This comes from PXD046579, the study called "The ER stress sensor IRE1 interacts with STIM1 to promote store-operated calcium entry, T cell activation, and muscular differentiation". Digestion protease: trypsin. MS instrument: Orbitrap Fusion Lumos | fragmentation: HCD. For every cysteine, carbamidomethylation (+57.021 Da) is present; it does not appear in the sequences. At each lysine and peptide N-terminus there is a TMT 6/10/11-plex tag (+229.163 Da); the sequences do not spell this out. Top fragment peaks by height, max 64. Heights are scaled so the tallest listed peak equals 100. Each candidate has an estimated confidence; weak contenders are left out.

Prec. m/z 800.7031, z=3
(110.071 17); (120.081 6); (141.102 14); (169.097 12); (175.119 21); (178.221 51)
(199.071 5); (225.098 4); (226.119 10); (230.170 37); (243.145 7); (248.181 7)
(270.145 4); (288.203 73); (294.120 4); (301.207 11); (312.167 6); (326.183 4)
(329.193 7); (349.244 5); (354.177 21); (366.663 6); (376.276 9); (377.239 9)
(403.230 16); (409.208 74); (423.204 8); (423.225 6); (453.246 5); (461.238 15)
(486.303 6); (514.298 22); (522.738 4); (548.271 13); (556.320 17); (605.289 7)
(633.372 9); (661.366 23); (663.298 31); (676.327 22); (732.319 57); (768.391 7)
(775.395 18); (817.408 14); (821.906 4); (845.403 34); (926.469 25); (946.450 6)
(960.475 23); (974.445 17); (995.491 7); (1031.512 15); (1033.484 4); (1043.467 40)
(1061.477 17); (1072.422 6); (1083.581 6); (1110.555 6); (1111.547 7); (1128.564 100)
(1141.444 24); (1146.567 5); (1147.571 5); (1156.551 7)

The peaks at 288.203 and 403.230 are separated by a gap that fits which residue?
A gap of 115.027 fits aspartate (D), residue mass 115.027.

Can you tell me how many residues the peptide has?
Peptide length = 20 residues.

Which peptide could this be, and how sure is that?
ACSDS[Phospho]LESIPAGQVASDDLR
Reliability: 99%

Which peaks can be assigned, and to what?
  1128.564 y11
  288.203 y2
  732.319 b5-H3PO4
  230.170 tag ion
  845.403 b6-H3PO4
  663.298 b4
  1141.444 b8-H2O
  960.475 y9
  676.327 y6
  175.119 y1
  354.177 int PAGQ
  775.395 y7
  974.445 b7-H3PO4
  1061.477 b8-H3PO4
  403.230 y3
  461.238 b2
  1031.512 y10
  141.102 int PA-CO
  548.271 b3
  169.097 int PA
  301.207 b1
  226.119 int PAG
  1111.547 y11-NH3
  605.289 y5
  1110.555 y11-H2O
  1072.422 b7
  453.246 int PAGQV